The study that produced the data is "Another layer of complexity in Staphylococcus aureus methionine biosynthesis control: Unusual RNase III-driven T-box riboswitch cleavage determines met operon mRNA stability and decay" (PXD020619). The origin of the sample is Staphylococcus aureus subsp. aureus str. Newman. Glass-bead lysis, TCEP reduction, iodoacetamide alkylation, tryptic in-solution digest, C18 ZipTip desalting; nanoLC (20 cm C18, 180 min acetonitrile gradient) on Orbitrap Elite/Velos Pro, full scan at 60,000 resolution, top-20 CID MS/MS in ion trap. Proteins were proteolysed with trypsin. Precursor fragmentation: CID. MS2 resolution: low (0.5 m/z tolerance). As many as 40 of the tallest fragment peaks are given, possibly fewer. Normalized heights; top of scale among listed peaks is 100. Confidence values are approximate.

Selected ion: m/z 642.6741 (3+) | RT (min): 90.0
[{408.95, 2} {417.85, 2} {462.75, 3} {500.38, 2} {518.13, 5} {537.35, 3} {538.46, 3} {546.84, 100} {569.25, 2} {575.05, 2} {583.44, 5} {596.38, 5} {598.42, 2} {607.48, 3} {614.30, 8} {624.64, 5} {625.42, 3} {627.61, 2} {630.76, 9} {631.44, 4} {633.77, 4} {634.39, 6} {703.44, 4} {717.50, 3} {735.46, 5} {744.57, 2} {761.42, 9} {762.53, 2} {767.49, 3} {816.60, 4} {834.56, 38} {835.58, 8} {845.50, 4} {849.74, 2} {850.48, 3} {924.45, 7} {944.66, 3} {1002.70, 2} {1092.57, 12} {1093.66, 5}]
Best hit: VDK(+8)AVITVPAYFNDAER(+10)
Assignment confidence: confident, 99%
Also possible: none in contention
PTMs: a heavy SILAC label on K3 and a heavy SILAC label on R17
Chemical formula: C74[13C]12H134N16[15N]6O27
Calculated monoisotopic mass: 1925.0013 Da
Mass error: -0.5 ppm
Source protein: Chaperone protein DnaK (dnaK, A6QHC3)
Organism: Staphylococcus aureus
Neutral mass: 1925.000 Da
Explained peaks: 462.75 = y7(2+) | 546.84 = y9(2+) | 583.44 = b11(2+) | 614.30 = y5 | 634.39 = b6 | 703.44 = y12(2+) | 717.50 = b7-18 | 735.46 = b7 | 761.42 = y6 | 834.56 = b8 | 835.58 = b8 M+1 | 924.45 = y7 | 1002.70 = b10 | 1092.57 = y9 | 1093.66 = y9 M+1